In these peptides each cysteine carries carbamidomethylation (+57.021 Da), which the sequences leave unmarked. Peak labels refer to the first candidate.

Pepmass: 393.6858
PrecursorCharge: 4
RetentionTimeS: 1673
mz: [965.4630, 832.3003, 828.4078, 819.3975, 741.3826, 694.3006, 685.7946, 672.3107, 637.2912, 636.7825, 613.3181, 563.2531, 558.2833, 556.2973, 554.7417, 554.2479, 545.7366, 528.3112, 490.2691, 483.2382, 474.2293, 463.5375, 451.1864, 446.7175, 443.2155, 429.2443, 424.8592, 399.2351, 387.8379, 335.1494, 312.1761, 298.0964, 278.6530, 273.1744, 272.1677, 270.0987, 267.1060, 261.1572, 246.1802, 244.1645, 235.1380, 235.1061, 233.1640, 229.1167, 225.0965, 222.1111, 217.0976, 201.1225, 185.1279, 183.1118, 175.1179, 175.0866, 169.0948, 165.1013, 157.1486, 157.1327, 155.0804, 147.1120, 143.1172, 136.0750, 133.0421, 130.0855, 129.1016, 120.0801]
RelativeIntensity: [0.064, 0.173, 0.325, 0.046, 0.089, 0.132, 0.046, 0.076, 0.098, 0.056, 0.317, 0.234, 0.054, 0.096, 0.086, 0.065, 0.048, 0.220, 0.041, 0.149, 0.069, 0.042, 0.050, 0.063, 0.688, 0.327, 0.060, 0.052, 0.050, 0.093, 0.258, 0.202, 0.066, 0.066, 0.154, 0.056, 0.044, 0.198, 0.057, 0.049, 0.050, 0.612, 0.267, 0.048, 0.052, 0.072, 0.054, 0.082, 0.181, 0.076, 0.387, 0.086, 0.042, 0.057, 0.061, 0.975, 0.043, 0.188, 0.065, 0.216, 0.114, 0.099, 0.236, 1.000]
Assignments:
immonium F: 120.0801
immonium C(cam): 133.0421
a2: 157.1327
y1: 175.1179
b2: 185.1279
int. LD-28: 201.1225
y3^2+: 222.1111
int. HS: 225.0965
int. LD: 229.1167
int. CH-28: 270.0987
y4^2+: 278.6530
int. CH: 298.0964
y2: 312.1761
y10^3+: 424.8592
y3: 443.2155
y8-18^2+: 474.2293
y8^2+: 483.2382
y9-18^2+: 554.2479
y9-17^2+: 554.7417
y4: 556.2973
y9^2+: 563.2531
y5: 613.3181
y10^2+: 636.7825
y11-17^2+: 685.7946
y11^2+: 694.3006
y6: 741.3826
y7: 828.4078
y8: 965.4630
Sequence: ALDFCHSQGIMHR (0.99)
PTMs: only the fixed ones; Theoretical neutral mass: 1570.7133 Da; Matched intensity: 59%; Bond coverage: 11 of 12; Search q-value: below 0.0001; Protein's organism: Caenorhabditis elegans; Observed mass: 1570.714 Da; Order taken from the database: A1-L2

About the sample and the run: The sample is from Caenorhabditis elegans. Recorded for this sample: material: embryos; treatment: heat stress (26 °C); extract: GFP-Trap immunoprecipitation. Peptides were generated by digestion with trypsin. These are HCD spectra acquired on Orbitrap Exploris 480.